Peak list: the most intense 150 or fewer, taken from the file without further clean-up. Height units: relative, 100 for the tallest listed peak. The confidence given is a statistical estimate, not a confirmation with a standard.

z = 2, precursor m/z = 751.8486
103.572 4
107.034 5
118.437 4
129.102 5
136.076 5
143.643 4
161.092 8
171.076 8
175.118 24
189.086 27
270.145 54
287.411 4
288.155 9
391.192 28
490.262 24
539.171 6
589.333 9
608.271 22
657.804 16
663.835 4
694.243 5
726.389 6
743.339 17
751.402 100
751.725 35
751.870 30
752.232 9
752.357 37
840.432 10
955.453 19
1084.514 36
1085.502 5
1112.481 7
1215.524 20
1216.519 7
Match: STVMEDNHVVSER
Reliability: almost certain, 99%
Monoisotopic mass: 1501.6831 Da
Matched intensity: 56%
Bonds covered: 10 of 12
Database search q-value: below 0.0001
Protein: Uncharacterized protein (TRIADDRAFT_60461, B3S898)
Residues: 502-514
Order taken from the database: S1-T2, S11-E12
Fragment annotation: 270.145: b3-H2O; 1084.514: y9; 391.192: y3; 189.086: b2; 490.262: y4; 175.118: y1; 608.271: y10²⁺; 1215.524: y10; 955.453: y8; 743.339: p-NH3²⁺; 657.804: y11²⁺; 840.432: y7; 288.155: b3; 589.333: y5; 161.092: a2; 171.076: b2-H2O; 1216.519: y10 M+1; 726.389: y6

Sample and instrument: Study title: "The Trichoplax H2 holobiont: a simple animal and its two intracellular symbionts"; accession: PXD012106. organism=Trichoplax sp. H2. Recorded for this sample: material: whole animals. Peptides were generated by digestion with trypsin. Tandem mass spectra were obtained on Q Exactive by means of HCD fragmentation.